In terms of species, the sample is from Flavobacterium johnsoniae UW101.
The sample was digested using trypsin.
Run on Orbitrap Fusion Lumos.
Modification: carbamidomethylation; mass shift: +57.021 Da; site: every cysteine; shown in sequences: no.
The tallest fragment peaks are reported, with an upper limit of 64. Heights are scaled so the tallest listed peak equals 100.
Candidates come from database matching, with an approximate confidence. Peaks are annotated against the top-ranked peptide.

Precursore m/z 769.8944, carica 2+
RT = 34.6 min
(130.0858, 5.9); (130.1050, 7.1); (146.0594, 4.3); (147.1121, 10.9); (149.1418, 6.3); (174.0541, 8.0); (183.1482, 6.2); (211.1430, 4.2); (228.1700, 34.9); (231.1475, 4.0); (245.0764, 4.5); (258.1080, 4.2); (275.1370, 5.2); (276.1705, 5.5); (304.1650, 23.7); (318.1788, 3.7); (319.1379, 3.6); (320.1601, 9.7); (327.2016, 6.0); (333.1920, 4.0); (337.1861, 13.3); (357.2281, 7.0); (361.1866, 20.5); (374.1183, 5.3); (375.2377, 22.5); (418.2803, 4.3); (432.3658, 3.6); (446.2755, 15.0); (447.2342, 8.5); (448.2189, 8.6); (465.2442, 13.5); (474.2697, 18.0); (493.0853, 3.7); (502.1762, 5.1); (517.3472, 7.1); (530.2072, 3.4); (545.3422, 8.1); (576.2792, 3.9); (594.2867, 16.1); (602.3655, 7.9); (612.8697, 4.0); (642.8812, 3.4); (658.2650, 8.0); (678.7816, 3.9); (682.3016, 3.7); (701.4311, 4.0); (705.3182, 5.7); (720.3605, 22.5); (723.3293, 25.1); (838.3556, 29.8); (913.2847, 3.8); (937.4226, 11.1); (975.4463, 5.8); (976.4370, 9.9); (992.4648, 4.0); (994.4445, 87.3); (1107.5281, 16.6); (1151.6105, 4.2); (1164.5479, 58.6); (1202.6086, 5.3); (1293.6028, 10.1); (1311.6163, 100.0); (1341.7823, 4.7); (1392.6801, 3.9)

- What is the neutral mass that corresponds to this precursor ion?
  The value is 1537.774 Da, the product of (m/z − 1.00728) and 2.

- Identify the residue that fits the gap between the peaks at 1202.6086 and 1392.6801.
  Delta = 190.0715; match: tryptophan (W) with oxidation to kynurenine (residue mass 190.0742).

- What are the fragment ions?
  * 147.11 = y1
* 337.19 = y2
* 465.24 = y3
* 594.29 = y4
* 723.33 = y5
* 838.36 = y6
* 937.42 = y7
* 994.44 = y8
* 1107.53 = y9
* 1164.55 = y10
* 1311.62 = y11
* 720.36 = y12++
* 228.17 = b2
* 375.24 = b3
* 545.34 = b5
* 602.37 = b6
* 701.43 = b7
* 1202.61 = b11
* 1392.68 = b12
* 130.09 = y1-NH3
* 320.16 = y2-NH3
* 447.23 = y3-H2O
* 448.22 = y3-NH3
* 576.28 = y4-H2O
* 705.32 = y5-H2O
* 976.44 = y8-H2O
* 1293.60 = y11-H2O
* 211.14 = b2-NH3
* 357.23 = b3-H2O
* 517.35 = a5
* 245.08 = internal DE
* 258.11 = internal EQ
* 276.17 = internal KF
* 318.18 = internal FGI
* 319.14 = internal QW[+3.9949]
* 327.20 = internal GIGV
* 333.19 = internal KFG
* 374.12 = internal DEE
* 446.28 = internal KFGI
* 502.18 = internal DEEQ

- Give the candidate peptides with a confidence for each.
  {"VKFGIGVDEEQW[+3.9949]K": 0.90}

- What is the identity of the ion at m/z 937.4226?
  The identity of the m/z 937.4226 peak is y7: the last 7 residues (VDEEQWK), charge 1+.

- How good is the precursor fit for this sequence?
  -2.2 ppm, based on a calculated m/z of 769.8961.

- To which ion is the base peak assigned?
  m/z 1311.6163 = y11; the last 11 residues (FGIGVDEEQWK), charge 1+.

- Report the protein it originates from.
  Hypothetical lipoprotein (Fjoh_5006, A5F9W8), residues 119 to 131.